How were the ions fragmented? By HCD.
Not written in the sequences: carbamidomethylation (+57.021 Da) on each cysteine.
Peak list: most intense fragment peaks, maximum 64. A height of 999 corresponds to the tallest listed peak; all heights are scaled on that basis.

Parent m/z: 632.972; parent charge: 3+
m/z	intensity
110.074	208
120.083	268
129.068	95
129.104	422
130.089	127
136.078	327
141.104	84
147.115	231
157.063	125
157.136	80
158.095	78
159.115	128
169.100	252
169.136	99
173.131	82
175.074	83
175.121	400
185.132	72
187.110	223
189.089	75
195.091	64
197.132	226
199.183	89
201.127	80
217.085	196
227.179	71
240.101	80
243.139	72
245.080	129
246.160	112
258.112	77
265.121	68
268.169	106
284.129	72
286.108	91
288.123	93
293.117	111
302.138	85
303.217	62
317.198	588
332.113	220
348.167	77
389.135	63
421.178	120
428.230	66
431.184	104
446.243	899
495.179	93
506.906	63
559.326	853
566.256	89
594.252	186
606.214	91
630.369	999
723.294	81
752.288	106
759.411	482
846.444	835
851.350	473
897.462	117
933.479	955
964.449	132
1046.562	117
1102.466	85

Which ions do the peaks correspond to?
y6 = 630.369, y9 = 933.479, y4 = 446.243, y5 = 559.326, y8 = 846.444, y3 = 317.198, y7 = 759.411, b7 = 851.350, y1 = 175.121, imm Y = 136.078, b2-H2O = 169.100, b2 = 187.110, internal SDE = 332.113, internal SE = 217.085, b5 = 594.252, b8 = 964.449, internal DE = 245.080, a2 = 159.115, internal SS-H2O = 157.063, internal YEQ = 421.178, y10 = 1046.562, y2 = 246.160, internal EY = 293.117, b4 = 431.184, internal SDEY = 495.179, internal SEA = 288.123, a5 = 566.256, b3 = 302.138, internal SS = 175.074, internal LS-CO = 173.131, b6 = 723.294, internal EQ-H2O = 240.101, internal AL-CO = 157.136, internal LS = 201.127, y1-NH3 = 158.095, internal EQ = 258.112, internal SE-CO = 189.089, internal LE = 243.139, b3-H2O = 284.129, internal AL = 185.132, internal EY-CO = 265.121, y4-H2O = 428.230

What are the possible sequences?
VSDEYEQLSSEALEAAR
How sure: high, 99%

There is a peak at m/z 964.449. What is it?
What appears at m/z 964.449 is b8, namely the first 8 residues (VSDEYEQL), charge 1+.